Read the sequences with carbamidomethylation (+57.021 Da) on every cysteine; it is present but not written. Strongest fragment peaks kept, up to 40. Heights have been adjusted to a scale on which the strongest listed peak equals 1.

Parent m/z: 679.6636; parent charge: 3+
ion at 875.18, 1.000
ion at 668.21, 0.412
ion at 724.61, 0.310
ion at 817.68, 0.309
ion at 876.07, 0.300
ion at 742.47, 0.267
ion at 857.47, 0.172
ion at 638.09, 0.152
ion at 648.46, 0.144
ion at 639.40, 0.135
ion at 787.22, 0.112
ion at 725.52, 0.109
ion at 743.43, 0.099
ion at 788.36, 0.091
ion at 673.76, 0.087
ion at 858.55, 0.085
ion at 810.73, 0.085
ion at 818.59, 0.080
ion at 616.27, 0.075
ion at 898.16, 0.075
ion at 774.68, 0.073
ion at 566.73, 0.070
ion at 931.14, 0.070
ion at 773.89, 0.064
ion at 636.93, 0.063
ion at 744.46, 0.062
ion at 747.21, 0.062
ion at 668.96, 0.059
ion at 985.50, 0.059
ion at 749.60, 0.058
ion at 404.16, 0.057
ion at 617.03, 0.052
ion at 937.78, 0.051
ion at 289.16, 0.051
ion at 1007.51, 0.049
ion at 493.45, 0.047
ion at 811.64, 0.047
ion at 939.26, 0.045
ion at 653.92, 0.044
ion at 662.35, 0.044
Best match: CQDSVSEVFKDPLQWAK [almost certain]
PTMs: only the fixed ones; Theoretical neutral mass: 2035.9673 Da; Error: +0.8 ppm; Intensity explained: 58%; Bond coverage: 9 of 16; Measured neutral mass: 2035.969 Da; Order taken from the database: D3-S4, S6-E7, P12-K17
Ions assigned: 742.47 is y6; 857.47 is y7; 985.50 is y8; 493.45 is y8(2+); 566.73 is y9(2+); 616.27 is y10(2+); 724.61 is y12(2+); 773.89 is y13(2+); 875.18 is y15(2+); 939.26 is y16(2+); 289.16 is b2; 648.46 is b11(2+); 639.40 is b11-18(2+); 817.68 is y14(2+) or b14(2+); 673.76 is parent-18(3+); 743.43 is y6 13C; 858.55 is y7 13C

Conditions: Species: Magallana gigas. The sample: material: gill mitochondria; extract: phosphoprotein-enriched mitochondrial proteins. The proteins were cleaved with trypsin. The fragment scans are low resolution (about ±0.5 m/z).